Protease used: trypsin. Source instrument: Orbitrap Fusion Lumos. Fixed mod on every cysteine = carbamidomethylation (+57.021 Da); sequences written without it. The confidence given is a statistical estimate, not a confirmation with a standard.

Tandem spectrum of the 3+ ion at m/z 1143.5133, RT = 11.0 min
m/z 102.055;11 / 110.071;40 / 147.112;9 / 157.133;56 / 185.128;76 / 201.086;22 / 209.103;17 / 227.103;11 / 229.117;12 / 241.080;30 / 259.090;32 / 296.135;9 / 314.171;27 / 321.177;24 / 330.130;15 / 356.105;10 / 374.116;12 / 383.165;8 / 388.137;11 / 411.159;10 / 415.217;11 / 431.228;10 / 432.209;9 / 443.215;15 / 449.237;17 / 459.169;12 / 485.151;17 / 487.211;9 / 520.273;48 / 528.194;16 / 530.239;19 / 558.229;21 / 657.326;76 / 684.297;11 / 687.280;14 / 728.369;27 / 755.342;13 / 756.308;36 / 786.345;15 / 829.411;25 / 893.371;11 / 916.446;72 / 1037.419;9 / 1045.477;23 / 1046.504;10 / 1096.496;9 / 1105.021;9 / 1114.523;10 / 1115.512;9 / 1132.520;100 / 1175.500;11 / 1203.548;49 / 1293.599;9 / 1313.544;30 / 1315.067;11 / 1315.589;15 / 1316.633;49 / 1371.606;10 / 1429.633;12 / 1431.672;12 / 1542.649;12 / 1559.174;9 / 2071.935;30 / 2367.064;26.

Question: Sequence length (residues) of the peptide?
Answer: 32 residues long.

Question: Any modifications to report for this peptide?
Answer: No, none to report.

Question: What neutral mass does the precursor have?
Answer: 3427.518 Da; that is (m/z − 1.00728) times 3.

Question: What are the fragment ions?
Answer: {"147.112": "y(1) +K", "321.177": "y(3) +SS", "449.237": "y(4) +Q", "520.273": "y(5) +A", "657.326": "y(6) +H", "728.369": "y(7) +A", "829.411": "y(8) +T", "415.217": "y(8)^2", "916.446": "y(9) +S", "1045.477": "y(10) +E", "1132.520": "y(11) +S", "1203.548": "y(12) +A", "1316.633": "y(13) +L", "1431.672": "y(14) +D", "2071.935": "y(20)", "1105.021": "y(21)^2 +H", "2367.064": "y(23) +SA", "1315.067": "y(25)^2 +FD", "1371.606": "y(26)^2 +L", "185.128": "b(2) +LA", "314.171": "b(3) +E", "443.215": "b(4) +E", "687.280": "b(6) +ED", "431.228": "y(4)-H2O", "432.209": "y(4)-NH3", "1114.523": "y(11)-H2O", "1115.512": "y(11)-NH3", "1096.496": "y(21)-NH3^2", "157.133": "a(2)", "201.086": "int AE", "209.103": "int AH", "227.103": "int PE", "229.117": "int DL", "241.080": "int EE-H2O", "259.090": "int EE", "296.135": "int SAH", "330.130": "int AEE", "356.105": "int EED-H2O", "374.116": "int EED", "388.137": "int EEE", "411.159": "int DSAH", "459.169": "int AEEE", "528.194": "int PEEGD", "102.055": "Imm-E", "110.071": "Imm-H"}

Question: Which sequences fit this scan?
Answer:
1. LAEEEDLFDSAHPEEGDLDLASESTAHAQSSK (prob. 99%)

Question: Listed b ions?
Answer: b2, b3, b4 and b6.

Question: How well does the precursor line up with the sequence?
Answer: Since the calculated m/z is 1143.5131, the error works out to +0.2 ppm.